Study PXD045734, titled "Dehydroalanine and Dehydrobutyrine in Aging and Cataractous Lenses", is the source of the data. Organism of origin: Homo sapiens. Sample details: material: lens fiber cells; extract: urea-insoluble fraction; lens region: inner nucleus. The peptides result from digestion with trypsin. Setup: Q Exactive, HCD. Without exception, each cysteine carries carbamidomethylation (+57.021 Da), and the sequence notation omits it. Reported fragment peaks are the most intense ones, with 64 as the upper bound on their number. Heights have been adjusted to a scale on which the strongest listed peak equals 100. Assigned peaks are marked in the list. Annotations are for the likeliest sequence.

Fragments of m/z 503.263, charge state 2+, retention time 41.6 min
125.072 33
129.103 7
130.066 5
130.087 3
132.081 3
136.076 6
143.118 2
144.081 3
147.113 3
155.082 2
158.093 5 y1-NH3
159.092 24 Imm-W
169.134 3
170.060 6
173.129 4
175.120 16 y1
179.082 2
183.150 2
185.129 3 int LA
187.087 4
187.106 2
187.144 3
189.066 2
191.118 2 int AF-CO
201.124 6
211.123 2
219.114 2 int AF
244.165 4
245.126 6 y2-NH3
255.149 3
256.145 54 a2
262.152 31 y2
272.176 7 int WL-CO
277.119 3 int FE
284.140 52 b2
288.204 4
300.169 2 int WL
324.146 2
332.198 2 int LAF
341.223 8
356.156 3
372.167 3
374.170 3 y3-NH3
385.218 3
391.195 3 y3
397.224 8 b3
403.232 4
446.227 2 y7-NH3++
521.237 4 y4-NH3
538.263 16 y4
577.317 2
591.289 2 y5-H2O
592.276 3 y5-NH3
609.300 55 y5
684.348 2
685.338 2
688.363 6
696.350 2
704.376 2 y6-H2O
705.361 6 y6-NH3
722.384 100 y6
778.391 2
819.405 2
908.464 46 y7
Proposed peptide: PWLAFESR [very strong]
Modified residues: none
Share of listed intensity explained: 75%
Bond coverage: 7 of 7
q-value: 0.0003
Source protein: Beta-crystallin B3 (CRYBB3, P26998)
Precursor neutral mass: 1004.511 Da
Peptide ends: one end was not made by the enzyme